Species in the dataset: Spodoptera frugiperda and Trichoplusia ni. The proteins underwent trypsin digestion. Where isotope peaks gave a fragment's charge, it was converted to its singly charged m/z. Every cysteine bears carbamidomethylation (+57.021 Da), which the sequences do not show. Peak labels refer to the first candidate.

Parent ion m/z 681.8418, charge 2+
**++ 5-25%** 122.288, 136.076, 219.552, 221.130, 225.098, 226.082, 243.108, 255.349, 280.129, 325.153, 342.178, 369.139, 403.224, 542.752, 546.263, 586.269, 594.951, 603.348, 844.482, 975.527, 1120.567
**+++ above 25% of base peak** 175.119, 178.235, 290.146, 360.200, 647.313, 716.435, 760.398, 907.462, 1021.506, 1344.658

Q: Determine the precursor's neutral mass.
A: Evaluating 2 × (m/z − 1.00728) gives 1361.669 Da.

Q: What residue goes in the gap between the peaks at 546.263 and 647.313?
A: The residue mass of threonine (T) is 101.048, which matches the gap of 101.050.

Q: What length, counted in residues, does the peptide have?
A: Peptide length = 12 residues.

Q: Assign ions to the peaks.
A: 175.119: y1 +R, 360.200: y3 +GQ, 546.263: y5 +AD, 647.313: y6 +T, 760.398: y7 +L, 907.462: y8 +F, 1021.506: y9 +N, 1120.567: y10 +V, 243.108: b2 +QN, 342.178: b3 +V, 225.098: b2-H2O, 226.082: b2-NH3, 325.153: b3-NH3, 586.269: b5-NH3

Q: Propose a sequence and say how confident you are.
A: QNVNFLTADGQR
Confidence: confident
Also possible: -

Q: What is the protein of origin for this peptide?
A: Endoplasmic reticulum resident protein 44 isoform X2 (LOC113504396, A0A7E5WP10, Trichoplusia ni), residues 395 to 406.